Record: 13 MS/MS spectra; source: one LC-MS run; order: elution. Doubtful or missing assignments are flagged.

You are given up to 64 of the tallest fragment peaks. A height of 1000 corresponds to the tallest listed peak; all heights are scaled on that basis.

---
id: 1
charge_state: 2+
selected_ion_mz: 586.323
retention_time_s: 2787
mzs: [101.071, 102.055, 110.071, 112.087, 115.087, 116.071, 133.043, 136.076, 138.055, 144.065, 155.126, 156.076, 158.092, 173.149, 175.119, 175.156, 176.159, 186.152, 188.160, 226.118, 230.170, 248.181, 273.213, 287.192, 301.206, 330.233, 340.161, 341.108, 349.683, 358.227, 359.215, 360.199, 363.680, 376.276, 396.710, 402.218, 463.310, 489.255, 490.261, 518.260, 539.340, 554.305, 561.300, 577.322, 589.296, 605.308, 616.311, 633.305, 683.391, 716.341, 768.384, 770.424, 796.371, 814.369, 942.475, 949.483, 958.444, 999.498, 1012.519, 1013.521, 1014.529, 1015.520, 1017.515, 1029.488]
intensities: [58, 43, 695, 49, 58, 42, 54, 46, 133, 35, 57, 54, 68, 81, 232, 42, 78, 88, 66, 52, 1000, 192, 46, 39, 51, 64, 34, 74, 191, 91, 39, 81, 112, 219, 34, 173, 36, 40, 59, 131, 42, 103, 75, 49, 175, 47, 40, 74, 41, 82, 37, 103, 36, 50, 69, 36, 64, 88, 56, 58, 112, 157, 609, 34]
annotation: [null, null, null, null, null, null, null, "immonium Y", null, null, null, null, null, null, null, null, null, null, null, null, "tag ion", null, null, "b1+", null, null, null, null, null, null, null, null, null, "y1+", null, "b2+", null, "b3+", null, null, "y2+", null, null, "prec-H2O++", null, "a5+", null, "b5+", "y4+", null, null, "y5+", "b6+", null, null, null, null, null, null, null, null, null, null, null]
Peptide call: [TMT6plex]-GDSGSYK[TMT6plex]
Est. probability: 0.55

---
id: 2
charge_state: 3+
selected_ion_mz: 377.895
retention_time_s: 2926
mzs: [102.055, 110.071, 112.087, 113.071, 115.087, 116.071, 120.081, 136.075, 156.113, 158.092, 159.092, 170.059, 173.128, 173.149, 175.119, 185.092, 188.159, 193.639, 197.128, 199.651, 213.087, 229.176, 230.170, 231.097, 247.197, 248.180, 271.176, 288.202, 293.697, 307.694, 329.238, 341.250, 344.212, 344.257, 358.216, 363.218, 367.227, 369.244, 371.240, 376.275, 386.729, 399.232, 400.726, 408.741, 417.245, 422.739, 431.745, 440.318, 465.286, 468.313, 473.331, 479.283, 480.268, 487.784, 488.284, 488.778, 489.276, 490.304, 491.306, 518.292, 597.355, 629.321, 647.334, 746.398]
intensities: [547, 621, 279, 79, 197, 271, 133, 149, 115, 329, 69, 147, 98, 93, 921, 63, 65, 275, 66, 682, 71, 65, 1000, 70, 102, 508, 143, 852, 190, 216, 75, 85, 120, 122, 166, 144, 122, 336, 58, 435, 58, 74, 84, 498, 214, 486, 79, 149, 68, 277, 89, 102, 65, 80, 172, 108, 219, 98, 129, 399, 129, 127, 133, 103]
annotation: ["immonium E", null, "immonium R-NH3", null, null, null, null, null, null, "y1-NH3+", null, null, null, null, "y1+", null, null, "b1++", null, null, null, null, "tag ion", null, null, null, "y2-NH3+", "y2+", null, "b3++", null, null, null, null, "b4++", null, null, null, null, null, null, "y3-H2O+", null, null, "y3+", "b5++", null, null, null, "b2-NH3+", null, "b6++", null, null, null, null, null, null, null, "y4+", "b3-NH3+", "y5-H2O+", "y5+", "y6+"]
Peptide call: [TMT6plex]-RVETELR
Est. probability: 0.99
PTMs: a TMT 6/10/11-plex tag on the N-terminus | Calculated mass: 1130.6611 Da | Protein's organism: Equus caballus

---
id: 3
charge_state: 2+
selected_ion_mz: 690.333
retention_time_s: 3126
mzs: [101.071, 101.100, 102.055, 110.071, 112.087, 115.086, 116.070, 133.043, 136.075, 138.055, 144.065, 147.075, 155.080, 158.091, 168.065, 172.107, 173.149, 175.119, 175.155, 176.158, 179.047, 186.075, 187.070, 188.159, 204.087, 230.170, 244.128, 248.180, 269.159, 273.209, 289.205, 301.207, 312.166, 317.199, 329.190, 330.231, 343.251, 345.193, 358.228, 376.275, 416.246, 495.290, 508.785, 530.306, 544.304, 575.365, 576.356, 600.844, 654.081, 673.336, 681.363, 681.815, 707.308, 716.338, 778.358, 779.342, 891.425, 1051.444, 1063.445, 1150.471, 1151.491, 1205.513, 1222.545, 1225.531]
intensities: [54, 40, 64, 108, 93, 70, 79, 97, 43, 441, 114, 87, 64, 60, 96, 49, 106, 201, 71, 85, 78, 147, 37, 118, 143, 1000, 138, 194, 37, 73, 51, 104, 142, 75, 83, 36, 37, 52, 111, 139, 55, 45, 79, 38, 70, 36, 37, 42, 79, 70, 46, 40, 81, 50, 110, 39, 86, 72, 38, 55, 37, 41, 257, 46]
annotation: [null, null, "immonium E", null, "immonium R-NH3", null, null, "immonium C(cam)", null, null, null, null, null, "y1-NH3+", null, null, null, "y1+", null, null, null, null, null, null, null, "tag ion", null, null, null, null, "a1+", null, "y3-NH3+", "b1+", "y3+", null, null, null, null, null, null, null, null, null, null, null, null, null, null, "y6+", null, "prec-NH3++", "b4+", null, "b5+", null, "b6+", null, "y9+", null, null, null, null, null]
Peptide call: [TMT6plex]-SC[Carbamidomethyl]TEALC[Carbamidomethyl]PGR
Est. probability: 0.75

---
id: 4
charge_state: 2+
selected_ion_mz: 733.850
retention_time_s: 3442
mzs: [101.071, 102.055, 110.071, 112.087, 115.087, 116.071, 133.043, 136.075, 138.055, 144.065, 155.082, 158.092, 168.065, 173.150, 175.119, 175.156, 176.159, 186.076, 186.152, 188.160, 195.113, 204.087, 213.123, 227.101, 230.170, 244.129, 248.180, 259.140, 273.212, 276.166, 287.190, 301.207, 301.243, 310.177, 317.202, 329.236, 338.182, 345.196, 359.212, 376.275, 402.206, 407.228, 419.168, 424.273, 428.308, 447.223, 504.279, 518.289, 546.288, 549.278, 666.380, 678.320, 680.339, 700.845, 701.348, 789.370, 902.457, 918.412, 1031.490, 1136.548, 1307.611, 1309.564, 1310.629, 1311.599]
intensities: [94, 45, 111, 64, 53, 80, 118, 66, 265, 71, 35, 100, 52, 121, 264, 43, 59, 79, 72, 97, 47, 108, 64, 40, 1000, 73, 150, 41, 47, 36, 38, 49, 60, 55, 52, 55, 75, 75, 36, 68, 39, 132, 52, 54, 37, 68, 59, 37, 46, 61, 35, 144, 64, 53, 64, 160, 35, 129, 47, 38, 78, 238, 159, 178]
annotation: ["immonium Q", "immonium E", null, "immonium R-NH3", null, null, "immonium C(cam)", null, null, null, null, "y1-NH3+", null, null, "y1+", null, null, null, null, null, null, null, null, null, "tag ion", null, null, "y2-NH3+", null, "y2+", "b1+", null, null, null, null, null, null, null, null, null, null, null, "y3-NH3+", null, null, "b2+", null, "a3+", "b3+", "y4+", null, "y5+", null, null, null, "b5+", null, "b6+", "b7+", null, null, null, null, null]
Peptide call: [TMT6plex]-GC[Carbamidomethyl]VQDELC[Carbamidomethyl]TR
Est. probability: 0.75

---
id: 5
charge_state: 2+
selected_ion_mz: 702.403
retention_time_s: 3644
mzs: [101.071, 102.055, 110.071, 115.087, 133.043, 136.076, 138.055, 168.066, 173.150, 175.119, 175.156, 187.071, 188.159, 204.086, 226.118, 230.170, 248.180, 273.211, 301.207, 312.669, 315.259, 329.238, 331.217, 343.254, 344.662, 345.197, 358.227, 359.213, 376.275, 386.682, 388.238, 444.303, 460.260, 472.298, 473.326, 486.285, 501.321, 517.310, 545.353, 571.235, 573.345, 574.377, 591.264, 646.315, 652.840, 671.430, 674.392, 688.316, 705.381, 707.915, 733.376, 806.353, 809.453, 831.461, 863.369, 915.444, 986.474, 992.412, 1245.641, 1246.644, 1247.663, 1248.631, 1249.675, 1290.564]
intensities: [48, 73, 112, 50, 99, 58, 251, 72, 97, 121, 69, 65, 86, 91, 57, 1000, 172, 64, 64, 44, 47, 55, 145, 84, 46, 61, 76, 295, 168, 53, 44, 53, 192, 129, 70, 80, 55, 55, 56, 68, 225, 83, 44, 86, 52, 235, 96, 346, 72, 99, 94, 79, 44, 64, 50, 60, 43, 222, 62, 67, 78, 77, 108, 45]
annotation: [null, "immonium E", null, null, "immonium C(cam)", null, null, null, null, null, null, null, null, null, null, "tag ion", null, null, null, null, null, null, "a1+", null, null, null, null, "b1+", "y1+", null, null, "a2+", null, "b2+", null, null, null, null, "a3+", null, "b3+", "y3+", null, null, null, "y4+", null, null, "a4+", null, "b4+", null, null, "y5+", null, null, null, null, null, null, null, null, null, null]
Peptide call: [TMT6plex]-ELTC[Carbamidomethyl]PPTK[TMT6plex]
Est. probability: 0.99
PTMs: a TMT 6/10/11-plex tag on the N-terminus, carbamidomethylation on C4 and a TMT 6/10/11-plex tag on K8 | Calculated mass: 1402.7896 Da | Protein's organism: Equus caballus

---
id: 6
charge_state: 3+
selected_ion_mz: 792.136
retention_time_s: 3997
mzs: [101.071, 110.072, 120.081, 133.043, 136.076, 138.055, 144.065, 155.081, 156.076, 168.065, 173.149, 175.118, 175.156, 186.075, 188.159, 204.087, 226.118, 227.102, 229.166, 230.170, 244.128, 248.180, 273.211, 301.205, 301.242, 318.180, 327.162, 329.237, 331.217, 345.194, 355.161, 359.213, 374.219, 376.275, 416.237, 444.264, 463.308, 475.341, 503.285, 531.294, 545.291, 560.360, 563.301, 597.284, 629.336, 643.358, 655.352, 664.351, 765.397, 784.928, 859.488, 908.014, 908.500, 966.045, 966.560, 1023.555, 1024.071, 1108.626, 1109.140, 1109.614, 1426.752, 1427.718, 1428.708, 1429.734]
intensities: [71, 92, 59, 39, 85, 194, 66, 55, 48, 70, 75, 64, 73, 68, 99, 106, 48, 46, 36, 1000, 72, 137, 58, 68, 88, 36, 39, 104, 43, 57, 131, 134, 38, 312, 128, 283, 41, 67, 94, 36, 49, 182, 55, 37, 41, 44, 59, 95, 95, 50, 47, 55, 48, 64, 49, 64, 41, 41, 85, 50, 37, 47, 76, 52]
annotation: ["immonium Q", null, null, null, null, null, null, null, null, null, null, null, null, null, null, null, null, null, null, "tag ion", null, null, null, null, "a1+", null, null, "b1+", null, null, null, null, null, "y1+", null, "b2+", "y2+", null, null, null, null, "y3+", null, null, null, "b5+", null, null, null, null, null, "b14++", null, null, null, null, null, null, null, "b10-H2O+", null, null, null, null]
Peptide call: [TMT6plex]-VN[Deamidated]GAAISQGVQTTK[TMT6plex]PSK[TMT6plex]
Est. probability: 0.80

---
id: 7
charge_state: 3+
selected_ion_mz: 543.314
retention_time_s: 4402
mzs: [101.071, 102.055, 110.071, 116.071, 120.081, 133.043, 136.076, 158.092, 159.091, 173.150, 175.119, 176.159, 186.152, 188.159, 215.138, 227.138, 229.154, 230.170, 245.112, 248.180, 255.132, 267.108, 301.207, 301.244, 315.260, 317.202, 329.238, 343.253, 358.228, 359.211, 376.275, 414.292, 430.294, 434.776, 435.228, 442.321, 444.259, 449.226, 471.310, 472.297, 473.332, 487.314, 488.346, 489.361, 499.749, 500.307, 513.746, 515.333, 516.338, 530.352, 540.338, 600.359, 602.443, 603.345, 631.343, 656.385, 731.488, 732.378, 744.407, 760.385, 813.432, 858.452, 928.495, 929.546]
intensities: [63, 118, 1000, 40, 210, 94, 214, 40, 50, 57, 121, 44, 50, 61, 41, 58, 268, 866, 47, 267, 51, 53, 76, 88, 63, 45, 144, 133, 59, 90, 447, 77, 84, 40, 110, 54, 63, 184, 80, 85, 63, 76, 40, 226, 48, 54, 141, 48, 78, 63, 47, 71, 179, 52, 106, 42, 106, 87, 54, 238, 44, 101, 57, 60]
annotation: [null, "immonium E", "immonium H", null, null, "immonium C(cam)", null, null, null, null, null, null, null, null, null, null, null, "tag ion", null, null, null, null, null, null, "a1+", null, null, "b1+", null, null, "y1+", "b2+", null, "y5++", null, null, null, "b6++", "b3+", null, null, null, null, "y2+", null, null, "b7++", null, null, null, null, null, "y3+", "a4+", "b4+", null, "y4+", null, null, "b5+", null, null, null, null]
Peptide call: [TMT6plex]-IAGC[Carbamidomethyl]EHELLK[TMT6plex]
Est. probability: 0.99
PTMs: a TMT 6/10/11-plex tag on the N-terminus, carbamidomethylation on C4 and a TMT 6/10/11-plex tag on K10 | Calculated mass: 1626.9169 Da

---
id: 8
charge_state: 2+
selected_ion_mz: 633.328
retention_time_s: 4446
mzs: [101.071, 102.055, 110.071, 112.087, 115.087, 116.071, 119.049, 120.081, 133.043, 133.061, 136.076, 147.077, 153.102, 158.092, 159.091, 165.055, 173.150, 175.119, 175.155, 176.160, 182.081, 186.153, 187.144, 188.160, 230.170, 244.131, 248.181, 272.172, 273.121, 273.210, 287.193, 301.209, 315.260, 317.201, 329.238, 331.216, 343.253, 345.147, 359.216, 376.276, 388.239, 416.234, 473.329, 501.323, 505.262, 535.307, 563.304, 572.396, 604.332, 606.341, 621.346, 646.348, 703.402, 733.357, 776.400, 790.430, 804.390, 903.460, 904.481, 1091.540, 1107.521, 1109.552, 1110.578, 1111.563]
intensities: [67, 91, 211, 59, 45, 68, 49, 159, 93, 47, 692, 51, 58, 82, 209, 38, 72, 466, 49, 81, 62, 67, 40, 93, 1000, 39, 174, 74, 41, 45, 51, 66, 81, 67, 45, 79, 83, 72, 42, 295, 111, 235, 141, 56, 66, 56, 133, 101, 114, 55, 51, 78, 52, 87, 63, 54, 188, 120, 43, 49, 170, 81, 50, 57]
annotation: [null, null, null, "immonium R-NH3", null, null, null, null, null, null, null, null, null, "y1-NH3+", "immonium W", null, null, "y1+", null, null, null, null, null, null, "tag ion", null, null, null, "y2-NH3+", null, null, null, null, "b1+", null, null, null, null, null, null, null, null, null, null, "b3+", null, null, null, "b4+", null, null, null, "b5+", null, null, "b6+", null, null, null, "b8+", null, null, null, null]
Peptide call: [TMT6plex]-SGMVVSWDR
Est. probability: 0.99
PTMs: a TMT 6/10/11-plex tag on the N-terminus | Calculated mass: 1264.6437 Da | Protein's organism: Equus caballus

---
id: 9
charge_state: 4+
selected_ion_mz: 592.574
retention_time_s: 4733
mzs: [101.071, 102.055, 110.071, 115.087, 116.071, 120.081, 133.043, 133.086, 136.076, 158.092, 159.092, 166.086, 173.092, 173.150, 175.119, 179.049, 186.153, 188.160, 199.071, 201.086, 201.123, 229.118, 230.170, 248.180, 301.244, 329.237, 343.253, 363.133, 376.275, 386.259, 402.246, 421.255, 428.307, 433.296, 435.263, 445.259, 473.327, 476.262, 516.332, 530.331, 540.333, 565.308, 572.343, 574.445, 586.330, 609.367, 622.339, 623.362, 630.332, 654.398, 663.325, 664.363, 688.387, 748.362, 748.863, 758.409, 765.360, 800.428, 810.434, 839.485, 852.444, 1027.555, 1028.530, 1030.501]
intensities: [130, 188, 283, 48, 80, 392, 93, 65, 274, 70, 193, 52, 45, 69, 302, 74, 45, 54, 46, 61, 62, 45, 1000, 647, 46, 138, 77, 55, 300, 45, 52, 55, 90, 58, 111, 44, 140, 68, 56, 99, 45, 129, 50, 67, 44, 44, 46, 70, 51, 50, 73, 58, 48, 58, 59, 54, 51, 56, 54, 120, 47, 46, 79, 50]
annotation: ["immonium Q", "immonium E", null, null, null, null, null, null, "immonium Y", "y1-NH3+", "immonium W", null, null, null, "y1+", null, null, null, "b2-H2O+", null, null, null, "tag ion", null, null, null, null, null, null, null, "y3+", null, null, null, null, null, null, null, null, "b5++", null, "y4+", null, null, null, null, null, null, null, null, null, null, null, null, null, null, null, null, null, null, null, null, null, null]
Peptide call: DTK[TMT6plex]QK[TMT6plex]WEAEEVYVQR
Est. probability: 0.90
PTMs: a TMT 6/10/11-plex tag on K3 and a TMT 6/10/11-plex tag on K5 | Calculated mass: 2366.2636 Da | Protein's organism: Equus caballus

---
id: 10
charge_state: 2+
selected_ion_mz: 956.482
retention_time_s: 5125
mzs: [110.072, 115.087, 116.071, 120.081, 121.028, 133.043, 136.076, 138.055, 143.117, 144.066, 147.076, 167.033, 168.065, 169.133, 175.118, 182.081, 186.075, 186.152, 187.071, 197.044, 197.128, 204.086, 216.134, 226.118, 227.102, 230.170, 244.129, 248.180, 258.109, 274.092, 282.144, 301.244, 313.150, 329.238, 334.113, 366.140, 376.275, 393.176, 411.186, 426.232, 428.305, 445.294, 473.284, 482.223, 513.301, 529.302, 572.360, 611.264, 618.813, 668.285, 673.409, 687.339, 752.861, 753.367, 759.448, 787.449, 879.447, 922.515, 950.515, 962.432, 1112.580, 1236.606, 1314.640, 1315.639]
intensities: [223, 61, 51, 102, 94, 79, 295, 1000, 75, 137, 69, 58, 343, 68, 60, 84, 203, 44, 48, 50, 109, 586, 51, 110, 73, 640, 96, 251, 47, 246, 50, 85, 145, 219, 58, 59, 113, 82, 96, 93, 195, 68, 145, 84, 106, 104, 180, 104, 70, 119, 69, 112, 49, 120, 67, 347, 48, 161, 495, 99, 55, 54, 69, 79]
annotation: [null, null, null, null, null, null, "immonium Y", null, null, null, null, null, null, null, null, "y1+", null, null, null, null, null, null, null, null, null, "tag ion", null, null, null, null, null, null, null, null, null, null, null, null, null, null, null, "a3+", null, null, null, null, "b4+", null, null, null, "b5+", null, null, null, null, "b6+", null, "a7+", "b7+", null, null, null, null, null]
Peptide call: [TMT6plex]-SGVVTNYPPSEAEGLY
Est. probability: 0.85
PTMs: a TMT 6/10/11-plex tag on the N-terminus | Calculated mass: 1910.9465 Da

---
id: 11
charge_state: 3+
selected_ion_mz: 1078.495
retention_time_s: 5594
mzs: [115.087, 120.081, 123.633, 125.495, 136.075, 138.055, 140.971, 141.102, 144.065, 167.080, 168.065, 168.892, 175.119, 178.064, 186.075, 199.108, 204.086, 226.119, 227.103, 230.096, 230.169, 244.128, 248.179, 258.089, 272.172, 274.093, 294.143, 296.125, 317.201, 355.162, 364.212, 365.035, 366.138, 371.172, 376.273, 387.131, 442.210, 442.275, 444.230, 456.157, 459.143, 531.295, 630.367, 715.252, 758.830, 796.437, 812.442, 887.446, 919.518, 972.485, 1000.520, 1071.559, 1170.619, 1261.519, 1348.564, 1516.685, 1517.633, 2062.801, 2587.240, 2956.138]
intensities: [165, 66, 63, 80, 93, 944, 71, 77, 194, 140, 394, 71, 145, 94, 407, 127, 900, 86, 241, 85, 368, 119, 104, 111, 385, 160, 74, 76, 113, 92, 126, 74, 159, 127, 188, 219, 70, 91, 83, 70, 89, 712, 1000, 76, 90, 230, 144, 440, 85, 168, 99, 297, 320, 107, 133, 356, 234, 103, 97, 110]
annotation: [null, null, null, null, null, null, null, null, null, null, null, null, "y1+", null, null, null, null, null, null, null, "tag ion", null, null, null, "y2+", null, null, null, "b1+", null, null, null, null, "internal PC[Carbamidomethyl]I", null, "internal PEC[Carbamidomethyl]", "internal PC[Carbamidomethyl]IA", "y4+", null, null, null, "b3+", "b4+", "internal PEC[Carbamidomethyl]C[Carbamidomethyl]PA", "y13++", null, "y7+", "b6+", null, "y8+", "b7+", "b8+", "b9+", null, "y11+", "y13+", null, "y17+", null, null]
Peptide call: [TMT6plex]-SVDVPC[Carbamidomethyl]IAVPEC[Carbamidomethyl]C[Carbamidomethyl]PASC[Carbamidomethyl]EC[Carbamidomethyl]PLC[Carbamidomethyl]GLPR as its M+1 isotope
Est. probability: 0.99
PTMs: a TMT 6/10/11-plex tag on the N-terminus, carbamidomethylation on C6, carbamidomethylation on C12, carbamidomethylation on C13, carbamidomethylation on C17, carbamidomethylation on C19 and carbamidomethylation on C22 | Calculated mass: 3231.4516 Da

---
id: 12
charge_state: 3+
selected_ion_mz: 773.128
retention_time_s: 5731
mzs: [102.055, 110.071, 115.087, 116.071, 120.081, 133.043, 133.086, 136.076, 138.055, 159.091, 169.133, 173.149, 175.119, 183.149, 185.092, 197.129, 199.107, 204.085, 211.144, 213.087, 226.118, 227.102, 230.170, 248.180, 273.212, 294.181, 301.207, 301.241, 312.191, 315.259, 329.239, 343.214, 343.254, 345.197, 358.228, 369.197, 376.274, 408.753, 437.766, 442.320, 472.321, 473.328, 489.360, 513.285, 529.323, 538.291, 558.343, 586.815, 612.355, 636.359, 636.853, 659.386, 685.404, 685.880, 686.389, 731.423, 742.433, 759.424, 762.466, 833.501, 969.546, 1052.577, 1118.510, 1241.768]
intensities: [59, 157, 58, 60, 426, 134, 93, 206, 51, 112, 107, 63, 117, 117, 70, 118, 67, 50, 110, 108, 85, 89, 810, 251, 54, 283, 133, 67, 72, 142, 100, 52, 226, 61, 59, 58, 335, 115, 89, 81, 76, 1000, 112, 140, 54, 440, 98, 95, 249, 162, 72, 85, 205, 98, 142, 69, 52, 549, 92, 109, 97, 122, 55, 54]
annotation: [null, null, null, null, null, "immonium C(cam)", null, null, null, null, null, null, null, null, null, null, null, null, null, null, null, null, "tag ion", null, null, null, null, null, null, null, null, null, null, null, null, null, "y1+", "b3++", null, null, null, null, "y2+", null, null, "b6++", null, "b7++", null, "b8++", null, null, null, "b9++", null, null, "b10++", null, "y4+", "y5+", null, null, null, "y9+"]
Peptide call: [TMT6plex]-K[TMT6plex]NDSGDPVVIAC[Carbamidomethyl]LIK[TMT6plex] as its M+1 isotope
Est. probability: 0.99
PTMs: a TMT 6/10/11-plex tag on the N-terminus, a TMT 6/10/11-plex tag on K1, carbamidomethylation on C12 and a TMT 6/10/11-plex tag on K15 | Calculated mass: 2315.3491 Da

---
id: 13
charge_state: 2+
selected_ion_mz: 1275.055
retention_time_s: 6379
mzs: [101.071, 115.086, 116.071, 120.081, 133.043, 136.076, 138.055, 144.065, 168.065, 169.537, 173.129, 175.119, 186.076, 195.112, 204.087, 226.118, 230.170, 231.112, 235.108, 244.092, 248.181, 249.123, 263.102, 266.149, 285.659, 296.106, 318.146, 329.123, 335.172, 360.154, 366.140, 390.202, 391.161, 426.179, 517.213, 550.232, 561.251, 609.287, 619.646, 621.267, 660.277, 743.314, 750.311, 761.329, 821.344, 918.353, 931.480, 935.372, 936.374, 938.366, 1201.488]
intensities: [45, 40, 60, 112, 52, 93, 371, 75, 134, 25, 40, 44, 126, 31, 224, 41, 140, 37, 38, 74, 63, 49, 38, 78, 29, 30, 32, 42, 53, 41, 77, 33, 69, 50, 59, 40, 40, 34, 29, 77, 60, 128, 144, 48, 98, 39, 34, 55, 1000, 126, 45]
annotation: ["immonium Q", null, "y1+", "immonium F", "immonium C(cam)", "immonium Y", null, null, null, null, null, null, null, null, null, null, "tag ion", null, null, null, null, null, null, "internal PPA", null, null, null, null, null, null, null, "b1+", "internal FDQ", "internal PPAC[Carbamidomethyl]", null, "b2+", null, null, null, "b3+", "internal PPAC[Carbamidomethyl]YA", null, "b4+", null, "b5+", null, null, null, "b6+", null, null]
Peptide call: [TMT6plex]-C[Carbamidomethyl]C[Carbamidomethyl]AEADPPAC[Carbamidomethyl]YATVFDQFTP
Est. probability: 0.90
PTMs: a TMT 6/10/11-plex tag on the N-terminus, carbamidomethylation on C1, carbamidomethylation on C2 and carbamidomethylation on C10 | Calculated mass: 2548.0912 Da | Protein's organism: Equus caballus

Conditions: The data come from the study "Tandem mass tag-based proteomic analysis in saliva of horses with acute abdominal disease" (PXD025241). The sample derives from Equus caballus. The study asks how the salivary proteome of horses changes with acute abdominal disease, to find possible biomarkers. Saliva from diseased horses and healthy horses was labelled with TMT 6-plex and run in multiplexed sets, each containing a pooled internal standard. Sample details: material: saliva; mixed conditions: acute abdominal disease and healthy horses with pooled internal standard. Enzyme used for proteolysis: trypsin. Instrument used: Q Exactive Plus.